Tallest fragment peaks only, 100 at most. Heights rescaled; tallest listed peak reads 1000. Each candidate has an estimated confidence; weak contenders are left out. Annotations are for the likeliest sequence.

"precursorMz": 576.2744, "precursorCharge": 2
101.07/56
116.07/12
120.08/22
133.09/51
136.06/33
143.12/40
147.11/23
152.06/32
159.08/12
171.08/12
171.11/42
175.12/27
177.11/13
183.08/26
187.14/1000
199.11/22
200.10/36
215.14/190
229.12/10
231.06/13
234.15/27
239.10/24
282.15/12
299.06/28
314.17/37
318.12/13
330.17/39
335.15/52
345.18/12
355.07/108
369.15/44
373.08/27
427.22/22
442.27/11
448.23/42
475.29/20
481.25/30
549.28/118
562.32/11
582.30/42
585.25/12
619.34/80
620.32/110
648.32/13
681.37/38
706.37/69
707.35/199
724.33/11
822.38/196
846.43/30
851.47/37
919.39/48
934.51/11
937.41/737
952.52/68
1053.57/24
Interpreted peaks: a2 (187.14), y8 (937.41), y6 (707.35), y7 (822.38), b2 (215.14), y4 (549.28), y5 (620.32), y2 (335.15), y8-H2O (919.39), y3 (448.23), b3 (330.17), y1 (175.12), y2-NH3 (318.12), internal DD (231.06), b6-H2O (585.25), y6-H2O++ (345.18), internal SA (159.08), internal LD (229.12)
Best match: TLDDSATIC(cam)R
Reliability: almost certain, 99%
Mods: carbamidomethylation on C9
Molecular formula: C45H78N14O19S
Precursor error: +4.7 ppm
Share of listed intensity explained: 70%
Protein's organism: Homo sapiens

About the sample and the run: Sample source (organism): Homo sapiens. Sample conditions: strain: SH-SY5Y; material: cells; genotype: tetracycline-inducible TrkA expression, induced; treatment: NGF with and without cycloheximide, unstimulated control (SILAC mix); method: Q Exactive, triple SILAC labelling; extract: phosphopeptides, SCX fractionation and TiO2 enrichment; silac time points: 0 min, 120 min, 120 min with cycloheximide; fraction: SCX S01. Fragmentation by HCD.